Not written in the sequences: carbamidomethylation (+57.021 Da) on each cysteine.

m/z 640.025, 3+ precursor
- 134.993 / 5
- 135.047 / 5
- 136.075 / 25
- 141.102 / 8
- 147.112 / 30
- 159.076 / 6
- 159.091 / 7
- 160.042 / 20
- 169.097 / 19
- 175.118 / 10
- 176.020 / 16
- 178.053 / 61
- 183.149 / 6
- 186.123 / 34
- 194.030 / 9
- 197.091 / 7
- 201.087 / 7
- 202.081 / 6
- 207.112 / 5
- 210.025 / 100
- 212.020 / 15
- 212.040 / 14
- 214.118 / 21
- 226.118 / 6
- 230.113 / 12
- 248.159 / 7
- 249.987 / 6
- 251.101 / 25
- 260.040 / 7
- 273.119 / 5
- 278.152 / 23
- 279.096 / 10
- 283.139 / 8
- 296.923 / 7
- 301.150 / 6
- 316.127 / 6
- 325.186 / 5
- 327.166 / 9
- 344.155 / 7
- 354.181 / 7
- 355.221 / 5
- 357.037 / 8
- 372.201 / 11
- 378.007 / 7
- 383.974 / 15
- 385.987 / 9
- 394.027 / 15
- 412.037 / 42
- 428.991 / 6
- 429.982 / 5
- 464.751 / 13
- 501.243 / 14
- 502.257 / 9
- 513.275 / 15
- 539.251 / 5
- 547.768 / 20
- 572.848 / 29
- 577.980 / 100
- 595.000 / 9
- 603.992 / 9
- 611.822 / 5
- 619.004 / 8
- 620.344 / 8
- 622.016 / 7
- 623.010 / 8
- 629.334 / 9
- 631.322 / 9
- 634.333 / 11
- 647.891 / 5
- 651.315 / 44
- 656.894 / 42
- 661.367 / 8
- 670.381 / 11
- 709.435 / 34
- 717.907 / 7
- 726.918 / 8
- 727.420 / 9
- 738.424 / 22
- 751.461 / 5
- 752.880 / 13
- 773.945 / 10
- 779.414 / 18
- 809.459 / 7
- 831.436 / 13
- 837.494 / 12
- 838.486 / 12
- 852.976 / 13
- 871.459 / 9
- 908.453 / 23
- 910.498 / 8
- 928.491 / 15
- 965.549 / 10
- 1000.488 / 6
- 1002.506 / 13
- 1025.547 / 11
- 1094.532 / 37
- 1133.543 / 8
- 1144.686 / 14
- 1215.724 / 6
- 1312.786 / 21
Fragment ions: no ion series assigned
Peptide call: no reliable match
Measured neutral mass: 1917.053 Da

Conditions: Organisms in this study: Homo sapiens and Mus musculus. The protease here was trypsin. Mass spectrometer used: Q Exactive.